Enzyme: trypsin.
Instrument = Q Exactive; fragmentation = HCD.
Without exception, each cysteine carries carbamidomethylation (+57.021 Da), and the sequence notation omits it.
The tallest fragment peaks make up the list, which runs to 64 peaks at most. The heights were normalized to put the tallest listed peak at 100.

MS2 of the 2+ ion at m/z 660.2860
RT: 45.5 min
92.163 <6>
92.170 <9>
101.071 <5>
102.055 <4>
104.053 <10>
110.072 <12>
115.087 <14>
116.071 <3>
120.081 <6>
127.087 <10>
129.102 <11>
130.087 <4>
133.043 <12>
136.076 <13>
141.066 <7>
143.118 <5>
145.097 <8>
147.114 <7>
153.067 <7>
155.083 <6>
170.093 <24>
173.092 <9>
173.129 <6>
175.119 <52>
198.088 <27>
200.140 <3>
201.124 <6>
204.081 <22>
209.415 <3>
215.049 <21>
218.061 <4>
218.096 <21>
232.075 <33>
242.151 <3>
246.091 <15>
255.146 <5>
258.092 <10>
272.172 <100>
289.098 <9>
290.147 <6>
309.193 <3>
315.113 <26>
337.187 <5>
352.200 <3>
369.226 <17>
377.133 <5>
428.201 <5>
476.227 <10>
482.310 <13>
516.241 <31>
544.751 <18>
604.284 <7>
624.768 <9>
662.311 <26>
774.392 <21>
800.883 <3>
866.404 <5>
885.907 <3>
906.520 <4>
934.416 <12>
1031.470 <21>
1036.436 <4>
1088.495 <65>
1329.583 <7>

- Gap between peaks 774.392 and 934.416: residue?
  The gap amounts to 160.024; the matching residue is cysteine (C) with carbamidomethylation at residue mass 160.031.

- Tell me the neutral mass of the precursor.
  1318.557 Da, i.e. (m/z − 1.00728) × 2.

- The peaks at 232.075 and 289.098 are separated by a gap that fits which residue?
  With a residue mass of 57.021, glycine (G) matches the gap of 57.023.

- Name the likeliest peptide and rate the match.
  {"ACGPCIGQWDR": 0.99}

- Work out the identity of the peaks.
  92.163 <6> ?
92.170 <9> ?
101.071 <5> imm(Q)
102.055 <4> ?
104.053 <10> ?
110.072 <12> ?
115.087 <14> ?
116.071 <3> ?
120.081 <6> ?
127.087 <10> ?
129.102 <11> ?
130.087 <4> ?
133.043 <12> imm(C(cam))
136.076 <13> ?
141.066 <7> ?
143.118 <5> ?
145.097 <8> ?
147.114 <7> ?
153.067 <7> ?
155.083 <6> ?
170.093 <24> ?
173.092 <9> ?
173.129 <6> ?
175.119 <52> y1
198.088 <27> ?
200.140 <3> ?
201.124 <6> ?
204.081 <22> a2
209.415 <3> ?
215.049 <21> ?
218.061 <4> ?
218.096 <21> ?
232.075 <33> b2
242.151 <3> ?
246.091 <15> ?
255.146 <5> ?
258.092 <10> ?
272.172 <100> ?
289.098 <9> b3
290.147 <6> y2
309.193 <3> ?
315.113 <26> CGP internal
337.187 <5> ?
352.200 <3> ?
369.226 <17> ?
377.133 <5> ?
428.201 <5> ?
476.227 <10> y3
482.310 <13> ?
516.241 <31> y8++
544.751 <18> y9++
604.284 <7> y4
624.768 <9> y10++
662.311 <26> ?
774.392 <21> y6
800.883 <3> ?
866.404 <5> ?
885.907 <3> ?
906.520 <4> ?
934.416 <12> y7
1031.470 <21> y8
1036.436 <4> ?
1088.495 <65> y9
1329.583 <7> ?

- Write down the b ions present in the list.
  b2 and b3.

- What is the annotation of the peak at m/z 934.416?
  Ion y7 is the peak at m/z 934.416: the last 7 residues (CIGQWDR), charge 1+.

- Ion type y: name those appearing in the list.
  y1, y2, y3, y4, y6, y7, y8, y9 and y10.

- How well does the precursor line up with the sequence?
  Expected m/z 660.2846; deviation +2.1 ppm.